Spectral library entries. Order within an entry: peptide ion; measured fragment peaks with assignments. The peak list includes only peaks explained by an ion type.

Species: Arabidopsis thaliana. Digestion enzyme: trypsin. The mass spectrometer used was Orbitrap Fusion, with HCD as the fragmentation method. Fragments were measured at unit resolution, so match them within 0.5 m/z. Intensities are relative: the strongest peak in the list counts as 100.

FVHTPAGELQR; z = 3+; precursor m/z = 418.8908
602.4,100 y5
416.2,82 y3
303.2,58 y2
384.2,46 b3
485.3,40 b4
603.4,36 y5 iso1
545.3,30 y4
673.4,24 y6
770.4,17 y7
385.3,15 b3 iso1
486.4,15 b4 iso1
219.2,14 a2
291.9,12 b5++
527.3,11 y4-H2O
467.2,10 b4-H2O
635.4,10 b6-H2O
674.5,9 y6 iso1
Certainty: confident

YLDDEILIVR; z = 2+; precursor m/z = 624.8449
972.6,100 y8
249.1,58 a2
973.7,58 y8 iso1
857.5,22 y7
500.4,17 y4
1085.6,16 y9
613.5,16 y5
742.5,14 y6
1086.7,13 y9 iso1
858.6,12 y7 iso1
277.1,12 b2
387.2,8 y3
274.2,5 y2
614.4,5 y5 iso1
392.2,5 b3
743.5,5 y6 iso1
501.5,4 y4 iso1
975.6,4 b8
954.6,4 y8-H2O
724.4,2 y6-H2O
507.2,2 b4
636.2,2 b5
388.2,1 y3 iso1
Certainty: confident

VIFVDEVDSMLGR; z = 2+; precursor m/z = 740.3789
1021.4,100 y9
1267.6,65 y11
213.2,54 b2
1120.5,42 y10
1268.6,40 y11 iso1
1022.4,37 y9 iso1
906.5,31 y8
360.3,30 b3
563.3,29 y5
678.4,28 y6
777.4,27 y7
1121.5,21 y10 iso1
232.1,12 y2
907.4,11 y8 iso1
778.3,11 y7 iso1
679.4,8 y6 iso1
345.2,8 y3
343.2,8 b3-NH3
564.5,7 y5 iso1
917.4,6 b8
Certainty: confident

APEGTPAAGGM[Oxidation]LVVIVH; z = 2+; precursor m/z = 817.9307
1179.6,100 y12
456.3,77 b5
1180.8,77 y12 iso1
590.4,66 y12++
438.2,66 b5-H2O
255.2,57 y2
809.2,45 precursor-H2O++
368.2,42 y3
428.2,38 a5
298.2,33 b3
1069.4,31 b12
467.4,28 y4
782.7,28 y16++
940.6,24 y9
1267.6,22 b14
606.3,21 b7-H2O
1011.6,21 y10
956.4,20 b11
355.2,19 b4
566.3,19 y5
1168.5,18 b13
677.3,17 b8-H2O
941.4,16 y9 iso1
695.4,16 b8
280.1,16 b3-H2O
1070.3,16 b12 iso1
Certainty: confident

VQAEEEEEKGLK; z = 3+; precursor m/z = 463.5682
961.5,100 y8
832.5,83 y7
228.1,73 b2
962.5,66 y8 iso1
703.5,66 y6
581.3,61 y10++
317.3,53 y3
536.7,45 b9++
833.5,44 y7 iso1
445.4,42 y4
545.9,35 y9++
574.4,34 y5
1090.5,32 y9
417.1,27 y7++
815.4,25 b7
704.4,25 y6 iso1
557.3,23 b5
388.0,20 y10+++
814.5,20 y7-H2O
481.2,20 y8++
Certainty: confident